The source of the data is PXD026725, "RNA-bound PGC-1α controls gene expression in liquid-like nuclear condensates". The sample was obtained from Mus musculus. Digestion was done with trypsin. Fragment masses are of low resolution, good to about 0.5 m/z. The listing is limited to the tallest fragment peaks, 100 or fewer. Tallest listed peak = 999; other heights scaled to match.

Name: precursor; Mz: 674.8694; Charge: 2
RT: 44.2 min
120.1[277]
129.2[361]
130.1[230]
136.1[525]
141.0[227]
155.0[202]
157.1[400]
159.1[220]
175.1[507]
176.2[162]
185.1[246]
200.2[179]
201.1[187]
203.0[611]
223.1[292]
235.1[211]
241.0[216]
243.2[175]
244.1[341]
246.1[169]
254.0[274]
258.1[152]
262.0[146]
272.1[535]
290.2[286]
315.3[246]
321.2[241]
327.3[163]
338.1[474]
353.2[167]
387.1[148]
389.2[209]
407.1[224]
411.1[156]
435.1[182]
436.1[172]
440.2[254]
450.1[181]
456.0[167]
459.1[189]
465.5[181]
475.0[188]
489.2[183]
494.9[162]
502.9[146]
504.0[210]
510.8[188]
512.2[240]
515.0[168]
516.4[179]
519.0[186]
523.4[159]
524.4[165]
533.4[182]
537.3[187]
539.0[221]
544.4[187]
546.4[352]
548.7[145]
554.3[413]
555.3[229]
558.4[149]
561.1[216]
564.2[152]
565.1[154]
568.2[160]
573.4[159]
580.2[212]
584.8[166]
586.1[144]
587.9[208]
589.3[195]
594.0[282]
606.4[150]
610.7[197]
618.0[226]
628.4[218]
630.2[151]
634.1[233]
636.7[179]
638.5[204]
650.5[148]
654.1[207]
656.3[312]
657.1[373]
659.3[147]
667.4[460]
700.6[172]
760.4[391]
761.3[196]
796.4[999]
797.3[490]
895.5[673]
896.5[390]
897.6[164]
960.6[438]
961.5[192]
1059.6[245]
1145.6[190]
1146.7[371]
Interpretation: TTSVSLTIGSSAPK (99%)
Modified residues: none; Theoretical neutral mass: 1347.7246 Da; Mass error: -0.2 ppm; Backbone bonds with an ion: 9 of 13; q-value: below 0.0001; From protein: Palladin (Palld, Q9ET54); Residues: 397-410; Organism: Mus musculus; Measured neutral mass: 1347.724 Da; Residues whose order the peaks leave open: S5-L6, P13-K14
Assigned peaks: 203.0 b(2), 272.1 b(3)-18, 175.1 a(2), 960.6 y(10), 760.4 y(8), 1146.7 y(12), 129.2 y(1)-18, 546.4 y(6), 244.1 y(2), 290.2 b(3), 315.3 y(3), 185.1 b(2)-18, 1059.6 y(11), 389.2 b(4), 761.3 y(8)+i, 589.3 b(6), 961.5 y(10)+i, 489.2 y(5), 659.3 y(7)